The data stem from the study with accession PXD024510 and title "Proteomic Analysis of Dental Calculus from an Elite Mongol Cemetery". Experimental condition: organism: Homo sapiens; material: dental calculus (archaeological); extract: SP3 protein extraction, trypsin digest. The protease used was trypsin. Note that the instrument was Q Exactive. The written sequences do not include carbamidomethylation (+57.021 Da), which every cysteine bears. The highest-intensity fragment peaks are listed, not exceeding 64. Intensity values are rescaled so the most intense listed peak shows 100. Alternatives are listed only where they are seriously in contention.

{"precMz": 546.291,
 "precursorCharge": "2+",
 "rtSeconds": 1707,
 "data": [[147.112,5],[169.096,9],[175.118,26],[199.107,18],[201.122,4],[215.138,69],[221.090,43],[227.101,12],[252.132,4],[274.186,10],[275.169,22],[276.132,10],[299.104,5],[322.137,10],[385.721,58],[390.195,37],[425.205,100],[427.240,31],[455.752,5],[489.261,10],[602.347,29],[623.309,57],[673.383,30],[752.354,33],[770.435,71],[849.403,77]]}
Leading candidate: YGTPALVDGAK 99%
Matched intensity: 49%; Neutral mass: 1090.567 Da; Stretches of unproven order: Y1-G2, G9-A10
Assignments:
m/z 770.435: y8
m/z 385.721: y8++
m/z 221.090: b2
m/z 390.195: y4
m/z 427.240: y9-H2O++
m/z 673.383: y7
m/z 602.347: y6
m/z 275.169: y3
m/z 199.107: TP internal
m/z 322.137: b3
m/z 489.261: y5
m/z 169.096: PA internal
m/z 147.112: y1
m/z 455.752: y10-H2O++
m/z 201.122: y2-NH3